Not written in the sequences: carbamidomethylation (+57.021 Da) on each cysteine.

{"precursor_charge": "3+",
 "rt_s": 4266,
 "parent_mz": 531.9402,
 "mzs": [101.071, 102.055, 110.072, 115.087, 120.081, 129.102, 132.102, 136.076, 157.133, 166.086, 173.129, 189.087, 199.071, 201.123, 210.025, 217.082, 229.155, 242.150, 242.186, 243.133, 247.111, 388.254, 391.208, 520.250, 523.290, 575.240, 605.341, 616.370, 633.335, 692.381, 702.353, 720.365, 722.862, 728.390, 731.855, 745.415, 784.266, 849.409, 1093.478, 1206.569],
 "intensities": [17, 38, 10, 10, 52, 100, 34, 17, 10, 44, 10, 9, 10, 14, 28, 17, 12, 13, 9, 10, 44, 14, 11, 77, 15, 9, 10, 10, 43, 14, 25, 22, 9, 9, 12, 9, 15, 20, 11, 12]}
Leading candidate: RYAELSEEDLKQL, 0.99
Modified residues: none; Elemental formula: C69H112N18O25; Theoretical neutral mass: 1592.8046 Da; Matched intensity: 57%; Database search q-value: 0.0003; Species: Homo sapiens; Neutral mass: 1592.799 Da; Order not shown by the fragments: R1-A3, K11-Q12
Peak assignments:
  132.102 y1+
  388.254 y3+
  616.370 y5+
  745.415 y6+
  391.208 b3+
  520.250 b4+
  633.335 b5+
  720.365 b6+
  849.409 b7+
  1093.478 b9+
  1206.569 b10+
  731.855 b12++
  242.150 y2-H2O+
  243.133 y2-NH3+
  702.353 b6-H2O+
  722.862 b12-H2O++
  605.341 a5+
  173.129 int(LS-CO)
  189.087 int(SE-CO)
  199.071 int(SE-H2O)
  201.123 int(LS)
  217.082 int(SE)
  242.186 int(LK)
  101.071 Imm-Q
  102.055 Imm-E
  136.076 Imm-Y

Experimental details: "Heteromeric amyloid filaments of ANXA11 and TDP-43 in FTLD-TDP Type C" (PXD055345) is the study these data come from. Taxon: Homo sapiens. Sample details: material: prefrontal cortex, sarkosyl-insoluble filament extract; clinical group: FTLD-TDP type C; extract: sarkosyl-insoluble, chymotrypsin digest; fraction: 2. For digestion, chymotrypsin was used. The fragmentation method was HCD, and the measurements were made on Q Exactive Plus.